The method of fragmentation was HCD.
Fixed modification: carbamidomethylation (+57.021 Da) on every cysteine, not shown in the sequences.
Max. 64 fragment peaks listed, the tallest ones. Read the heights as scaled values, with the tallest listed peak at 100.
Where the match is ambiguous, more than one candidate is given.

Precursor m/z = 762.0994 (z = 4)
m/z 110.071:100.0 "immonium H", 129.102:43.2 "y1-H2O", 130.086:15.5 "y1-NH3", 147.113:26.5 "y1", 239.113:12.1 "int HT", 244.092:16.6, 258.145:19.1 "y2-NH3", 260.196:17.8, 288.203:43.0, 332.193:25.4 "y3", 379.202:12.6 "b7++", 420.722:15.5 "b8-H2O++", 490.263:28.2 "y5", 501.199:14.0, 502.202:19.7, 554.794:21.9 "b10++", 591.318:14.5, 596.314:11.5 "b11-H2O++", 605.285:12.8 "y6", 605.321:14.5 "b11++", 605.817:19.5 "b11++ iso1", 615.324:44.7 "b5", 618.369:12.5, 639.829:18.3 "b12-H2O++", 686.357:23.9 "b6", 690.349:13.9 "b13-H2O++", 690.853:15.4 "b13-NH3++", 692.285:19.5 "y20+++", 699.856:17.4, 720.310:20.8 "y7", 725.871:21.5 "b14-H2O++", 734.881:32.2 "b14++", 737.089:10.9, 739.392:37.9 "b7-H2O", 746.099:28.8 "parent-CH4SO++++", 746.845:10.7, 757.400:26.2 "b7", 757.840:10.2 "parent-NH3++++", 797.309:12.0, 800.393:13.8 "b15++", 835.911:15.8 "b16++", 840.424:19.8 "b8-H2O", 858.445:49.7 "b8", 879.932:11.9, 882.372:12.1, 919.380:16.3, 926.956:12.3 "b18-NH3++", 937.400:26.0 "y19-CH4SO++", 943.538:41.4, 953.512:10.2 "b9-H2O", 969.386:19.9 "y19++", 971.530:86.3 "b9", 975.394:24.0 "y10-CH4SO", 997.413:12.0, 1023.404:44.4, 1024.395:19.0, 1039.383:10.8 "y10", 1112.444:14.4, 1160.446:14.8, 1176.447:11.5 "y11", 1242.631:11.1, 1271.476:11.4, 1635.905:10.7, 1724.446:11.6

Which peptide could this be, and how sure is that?
RVPFDAATLHTSTAMAAQHGM(ox)DDDGTGQK [85%]; or RVPFDAATLHTSTAM(ox)AAQHGMDDDGTGQK [10%]

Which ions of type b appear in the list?
b5, b6, b7, b8, b9, b10, b11, b14, b15 and b16.